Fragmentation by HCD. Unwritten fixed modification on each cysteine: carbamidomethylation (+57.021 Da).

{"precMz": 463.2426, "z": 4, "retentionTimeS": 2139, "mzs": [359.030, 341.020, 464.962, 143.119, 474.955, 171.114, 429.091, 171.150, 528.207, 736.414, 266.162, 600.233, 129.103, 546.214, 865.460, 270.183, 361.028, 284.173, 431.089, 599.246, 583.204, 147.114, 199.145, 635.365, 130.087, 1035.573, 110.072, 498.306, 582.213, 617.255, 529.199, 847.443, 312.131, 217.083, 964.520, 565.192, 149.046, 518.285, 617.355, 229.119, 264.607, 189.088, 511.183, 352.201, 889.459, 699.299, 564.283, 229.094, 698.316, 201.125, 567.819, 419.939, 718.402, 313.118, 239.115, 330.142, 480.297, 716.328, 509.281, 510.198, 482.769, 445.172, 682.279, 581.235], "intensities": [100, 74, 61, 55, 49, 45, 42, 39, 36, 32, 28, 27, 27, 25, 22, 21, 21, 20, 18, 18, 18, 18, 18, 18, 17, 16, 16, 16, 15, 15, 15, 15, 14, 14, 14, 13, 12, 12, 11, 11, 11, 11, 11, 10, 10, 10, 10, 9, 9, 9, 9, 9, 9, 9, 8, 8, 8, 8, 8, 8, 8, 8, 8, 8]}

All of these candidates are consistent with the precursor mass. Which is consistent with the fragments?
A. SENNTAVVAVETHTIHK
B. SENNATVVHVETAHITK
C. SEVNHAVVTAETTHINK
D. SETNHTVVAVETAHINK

A; SENNTAVVAVETHTIHK. The number of matched b and y ions is 16 for A, 10 for B, 2 for C and 2 for D.

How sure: high
What each peak is: {"Imm-H": 110.07, "y1-H2O": 129.10, "y1-NH3": 130.09, "y1": 147.11, "a2": 189.09, "b2": 217.08, "y2-H2O": 266.16, "internal AVV": 270.18, "y2": 284.17, "internal NNT-H2O": 312.13, "b3-H2O": 313.12, "internal NNT": 330.14, "internal HTI": 352.20, "b4": 445.17, "y4-H2O": 480.30, "y8++": 482.77, "y4": 498.31, "y9-H2O++": 509.28, "y9++": 518.29, "b5-H2O": 528.21, "b5": 546.21, "y10++": 567.82, "b6-H2O": 599.25, "b6-NH3": 600.23, "b6": 617.26, "y11++": 617.36, "y5": 635.37, "b7-H2O": 698.32, "b7-NH3": 699.30, "b7": 716.33, "y6-H2O": 718.40, "y6": 736.41, "y7-H2O": 847.44, "y7": 865.46, "y8": 964.52}